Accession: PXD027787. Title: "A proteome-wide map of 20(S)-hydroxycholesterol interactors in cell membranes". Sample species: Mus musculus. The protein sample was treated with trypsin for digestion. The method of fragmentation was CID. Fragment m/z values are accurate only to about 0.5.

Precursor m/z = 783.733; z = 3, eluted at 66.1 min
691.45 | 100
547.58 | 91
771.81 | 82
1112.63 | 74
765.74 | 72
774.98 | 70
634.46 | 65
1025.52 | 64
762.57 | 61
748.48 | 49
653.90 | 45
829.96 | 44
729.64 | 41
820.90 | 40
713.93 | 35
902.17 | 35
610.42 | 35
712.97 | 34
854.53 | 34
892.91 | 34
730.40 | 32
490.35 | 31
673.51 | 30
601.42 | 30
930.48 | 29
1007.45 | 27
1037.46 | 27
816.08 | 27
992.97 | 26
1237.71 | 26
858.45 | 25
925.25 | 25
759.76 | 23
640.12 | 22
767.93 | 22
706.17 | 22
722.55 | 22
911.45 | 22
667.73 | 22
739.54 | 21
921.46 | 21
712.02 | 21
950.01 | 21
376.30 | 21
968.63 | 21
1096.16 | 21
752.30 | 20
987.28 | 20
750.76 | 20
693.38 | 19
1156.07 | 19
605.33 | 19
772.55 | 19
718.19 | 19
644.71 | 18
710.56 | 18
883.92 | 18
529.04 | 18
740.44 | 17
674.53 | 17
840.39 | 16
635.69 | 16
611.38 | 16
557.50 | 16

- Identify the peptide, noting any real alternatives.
  YGSGGGSK(+229.16)GGSISGGGYGSGGGK(+229.16)
Confidence: 99%

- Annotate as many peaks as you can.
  {"y(1)": 376.30, "y(3)": 490.35, "y(4)": 547.58, "b(12)-H2O^2+": 610.42, "y(5)": 634.46, "b(13)-H2O^2+": 653.90, "y(6)": 691.45, "y(15)^2+": 713.93, "y(22)^3+": 729.64, "b(16)-H2O^2+": 739.54, "b(16)^2+": 748.48, "b(17)^2+": 829.96, "y(7)": 854.53, "b(18)^2+": 858.45, "y(16)^2+ or b(19)-H2O^2+": 892.91, "b(19)^2+": 902.17, "y(8)": 911.45, "b(20)-H2O^2+": 921.46, "b(20)^2+": 930.48, "b(21)-H2O^2+": 950.01, "y(9)": 968.63, "y(19)^2+": 992.97, "y(10)": 1025.52, "b(10)": 1037.46, "y(11)": 1112.63, "b(12)": 1237.71}

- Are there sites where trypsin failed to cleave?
  Yes: after K8 (1 in all).

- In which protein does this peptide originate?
  Keratin, type II cytoskeletal 2 epidermal (KRT2, P35908, Homo sapiens), residues 573 to 595.

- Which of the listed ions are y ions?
  y1, y3, y4, y5, y6, y7, y8, y9, y10, y11, y15, y19 and y22.

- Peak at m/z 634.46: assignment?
  Peak m/z 634.46 -> y(5): the last 5 residues (SGGGK), charge 1+.